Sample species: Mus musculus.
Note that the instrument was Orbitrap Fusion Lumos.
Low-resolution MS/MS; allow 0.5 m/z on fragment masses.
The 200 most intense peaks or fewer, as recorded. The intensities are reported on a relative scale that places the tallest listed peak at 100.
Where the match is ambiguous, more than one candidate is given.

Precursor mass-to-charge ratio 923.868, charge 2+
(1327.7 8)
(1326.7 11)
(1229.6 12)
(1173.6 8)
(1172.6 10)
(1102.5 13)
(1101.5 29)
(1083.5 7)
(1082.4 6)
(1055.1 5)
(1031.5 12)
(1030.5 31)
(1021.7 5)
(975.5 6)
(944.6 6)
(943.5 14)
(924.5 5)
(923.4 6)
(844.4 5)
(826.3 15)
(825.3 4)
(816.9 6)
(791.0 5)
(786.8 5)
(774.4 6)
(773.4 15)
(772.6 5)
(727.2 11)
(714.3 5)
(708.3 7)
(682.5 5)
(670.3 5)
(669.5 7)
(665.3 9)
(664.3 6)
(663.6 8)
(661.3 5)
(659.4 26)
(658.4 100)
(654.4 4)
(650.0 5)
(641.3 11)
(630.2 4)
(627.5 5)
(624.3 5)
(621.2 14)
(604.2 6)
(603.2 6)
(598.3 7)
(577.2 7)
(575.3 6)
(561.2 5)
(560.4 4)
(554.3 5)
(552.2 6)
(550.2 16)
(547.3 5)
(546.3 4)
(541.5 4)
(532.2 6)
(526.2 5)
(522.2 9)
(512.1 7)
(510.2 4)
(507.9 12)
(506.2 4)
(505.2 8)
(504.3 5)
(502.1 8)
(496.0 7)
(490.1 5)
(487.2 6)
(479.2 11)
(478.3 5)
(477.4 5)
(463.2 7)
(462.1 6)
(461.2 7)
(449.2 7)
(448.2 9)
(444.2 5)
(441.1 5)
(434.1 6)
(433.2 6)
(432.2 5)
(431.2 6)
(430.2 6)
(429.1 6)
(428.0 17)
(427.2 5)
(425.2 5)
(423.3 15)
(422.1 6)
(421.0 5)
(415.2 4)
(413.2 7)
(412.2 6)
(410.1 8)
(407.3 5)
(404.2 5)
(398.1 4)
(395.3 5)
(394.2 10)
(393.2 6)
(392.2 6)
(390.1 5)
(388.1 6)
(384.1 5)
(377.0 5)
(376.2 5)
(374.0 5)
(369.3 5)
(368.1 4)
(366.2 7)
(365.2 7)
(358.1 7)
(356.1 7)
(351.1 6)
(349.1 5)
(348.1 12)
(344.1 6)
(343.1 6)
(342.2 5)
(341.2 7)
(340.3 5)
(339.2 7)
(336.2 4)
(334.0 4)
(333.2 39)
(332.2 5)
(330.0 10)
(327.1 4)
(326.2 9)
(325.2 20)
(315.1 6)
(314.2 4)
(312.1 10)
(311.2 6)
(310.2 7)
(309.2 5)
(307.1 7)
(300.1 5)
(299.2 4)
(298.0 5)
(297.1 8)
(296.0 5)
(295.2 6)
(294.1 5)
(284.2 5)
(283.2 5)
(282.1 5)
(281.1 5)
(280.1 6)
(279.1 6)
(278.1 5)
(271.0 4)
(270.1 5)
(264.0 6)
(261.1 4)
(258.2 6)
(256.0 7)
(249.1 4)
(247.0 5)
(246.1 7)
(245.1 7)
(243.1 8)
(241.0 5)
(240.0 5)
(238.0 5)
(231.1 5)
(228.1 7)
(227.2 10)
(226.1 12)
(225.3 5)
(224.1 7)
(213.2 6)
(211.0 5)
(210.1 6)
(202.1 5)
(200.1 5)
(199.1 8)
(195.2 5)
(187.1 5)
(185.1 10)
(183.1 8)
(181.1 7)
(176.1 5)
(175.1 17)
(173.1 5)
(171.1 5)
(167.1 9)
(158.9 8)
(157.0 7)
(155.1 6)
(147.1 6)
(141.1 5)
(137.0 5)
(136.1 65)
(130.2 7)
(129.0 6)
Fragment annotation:
y1 +R 175.1
y3 +SA 333.2
y4 +D 448.2
y5 +L 561.2
y6 +P 658.4
y7 +D 773.4
y9 +GL 943.5
y10 +S 1030.5
y11 +A 1101.5
y12 +A 1172.6
y13 +G 1229.6
y14 +P 1326.7
y3-H2O 315.1
y6-NH3 641.3
y11-H2O 1083.5
b2-H3PO4 185.1
b3-H3PO4 256.0
b6-H3PO4 577.2
y6 iso1 659.4
y7 iso1 774.4
y9 iso1 944.6
y10 iso1 1031.5
y11 iso1 1102.5
y12 iso1 1173.6
y14 iso1 1327.7
Peptide: DS[Phospho]AS[Phospho]PGAASGLDPLDSAR (confident, 99%)
Modifications: phosphorylation on S2 and phosphorylation on S4
Molecular formula: C68H113N21O35P2
Protein's organism: Mus musculus
Neutral mass: 1845.721 Da
Order not fixed by the main ion series: D1-S4, G10-L11, S16-A17